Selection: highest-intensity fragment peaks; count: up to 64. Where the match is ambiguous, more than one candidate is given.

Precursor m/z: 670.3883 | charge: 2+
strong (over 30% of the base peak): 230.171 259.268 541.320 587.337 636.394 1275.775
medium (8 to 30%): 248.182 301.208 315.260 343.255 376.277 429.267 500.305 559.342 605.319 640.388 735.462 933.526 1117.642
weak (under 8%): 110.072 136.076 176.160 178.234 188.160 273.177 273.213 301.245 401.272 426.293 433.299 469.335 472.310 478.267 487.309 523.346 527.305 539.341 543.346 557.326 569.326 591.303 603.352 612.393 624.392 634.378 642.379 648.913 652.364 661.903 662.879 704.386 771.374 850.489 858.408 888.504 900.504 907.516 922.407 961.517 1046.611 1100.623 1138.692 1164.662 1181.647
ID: (tmt)-LM(ox)DVPYK(tmt) (confident, 99%)
Chemical formula: C56[13C]8H104N10[15N]2O16S
Precursor error: -0.2 ppm
Intensity explained: 35%
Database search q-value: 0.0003
From protein: Aldose 1-epimerase (galM, P39840)
Location: 209-215
Species: Bacillus subtilis
Measured neutral mass: 1338.762 Da
Fragment ions: 136.076: immonium Y; 230.171: intact tag; 315.260: a(1); 343.255: b(1); 376.277: y(1); 426.293: b(2)-CH4SO; 539.341: y(2); 541.320: b(3)-CH4SO; 605.319: b(3); 636.394: y(3); 640.388: b(4)-CH4SO; 704.386: b(4); 735.462: y(4); 850.489: y(5); 900.504: b(6)-CH4SO; 933.526: y(6)-CH4SO

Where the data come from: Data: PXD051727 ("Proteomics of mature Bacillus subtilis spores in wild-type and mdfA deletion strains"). Taxon: Bacillus subtilis PY79. Sample details: strain: PY79; material: mature spores; extract: high pH reversed-phase peptide fraction; fraction: 4. Proteolytic enzyme: trypsin. Source instrument: Orbitrap Fusion.